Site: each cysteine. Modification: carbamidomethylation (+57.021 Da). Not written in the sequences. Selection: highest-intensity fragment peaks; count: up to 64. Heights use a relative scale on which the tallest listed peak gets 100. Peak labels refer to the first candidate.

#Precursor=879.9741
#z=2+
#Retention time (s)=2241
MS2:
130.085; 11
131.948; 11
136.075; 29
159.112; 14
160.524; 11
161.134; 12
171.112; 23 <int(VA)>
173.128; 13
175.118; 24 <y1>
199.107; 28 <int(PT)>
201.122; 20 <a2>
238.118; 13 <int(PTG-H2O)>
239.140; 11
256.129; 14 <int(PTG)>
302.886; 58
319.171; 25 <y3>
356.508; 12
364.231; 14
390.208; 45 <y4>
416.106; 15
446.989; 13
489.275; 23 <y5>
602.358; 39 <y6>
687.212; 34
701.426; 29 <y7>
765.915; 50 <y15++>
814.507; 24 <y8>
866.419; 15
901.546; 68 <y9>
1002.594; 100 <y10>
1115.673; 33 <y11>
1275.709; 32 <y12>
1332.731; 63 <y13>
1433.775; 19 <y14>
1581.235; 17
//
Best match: LDPTGCLTSLVLVASGR
Estimated probability: 99%
Mods: only the fixed ones
Precursor mass error: -0.5 ppm
Bonds covered: 14 of 16
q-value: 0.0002
Species: Mus musculus

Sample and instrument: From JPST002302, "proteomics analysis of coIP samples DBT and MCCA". Sample organism: Mus musculus. Sample conditions: genotype: wild type; treatment: anti-DBT antibody pull-down. Protein cleavage by trypsin. Run on Q Exactive, fragmented with HCD.